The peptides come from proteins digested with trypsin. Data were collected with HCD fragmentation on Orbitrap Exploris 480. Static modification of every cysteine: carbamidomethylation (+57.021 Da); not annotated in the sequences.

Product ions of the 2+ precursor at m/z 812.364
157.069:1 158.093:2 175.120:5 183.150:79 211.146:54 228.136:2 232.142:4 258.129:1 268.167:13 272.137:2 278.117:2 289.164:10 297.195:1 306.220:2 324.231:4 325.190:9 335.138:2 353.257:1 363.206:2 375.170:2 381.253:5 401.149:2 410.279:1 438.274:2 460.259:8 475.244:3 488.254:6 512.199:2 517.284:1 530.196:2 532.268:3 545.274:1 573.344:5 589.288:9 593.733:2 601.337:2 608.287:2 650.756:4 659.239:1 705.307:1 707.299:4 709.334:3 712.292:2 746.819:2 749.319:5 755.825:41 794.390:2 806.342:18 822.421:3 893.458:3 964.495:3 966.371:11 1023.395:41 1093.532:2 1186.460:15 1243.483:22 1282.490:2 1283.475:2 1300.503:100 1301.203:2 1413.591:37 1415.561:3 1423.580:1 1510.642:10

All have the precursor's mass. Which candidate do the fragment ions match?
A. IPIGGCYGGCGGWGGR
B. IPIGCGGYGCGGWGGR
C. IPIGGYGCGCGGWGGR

Answer: C
Match counts for b and y ions: 21 for A, 18 for B and 25 for C.

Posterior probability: 0.99
Assignments: 158.093 is y1-NH3+, 175.120 is y1+, 183.150 is a2+, 211.146 is b2+, 228.136 is IGG internal, 232.142 is y2+, 268.167 is PIG internal, 272.137 is y3-NH3+, 278.117 is GGY internal, 289.164 is y3+, 306.220 is b3-H2O+, 324.231 is b3+, 325.190 is PIGG internal, 335.138 is GGYG internal, 353.257 is a4+, 381.253 is b4+, 410.279 is a5+, 438.274 is b5+, 475.244 is y4+, 488.254 is PIGGY internal, 512.199 is y10++, 532.268 is y5+, 545.274 is PIGGYG internal, 573.344 is a6+, 589.288 is y6+, 593.733 is y11++, 601.337 is b6+, 650.756 is y13++, 707.299 is y14++, 749.319 is y7+, 755.825 is y15++, 806.342 is y8+, 966.371 is y9+, 1023.395 is y10+, 1186.460 is y11+, 1243.483 is y12+, 1283.475 is y13-NH3+, 1300.503 is y13+, 1413.591 is y14+, 1510.642 is y15+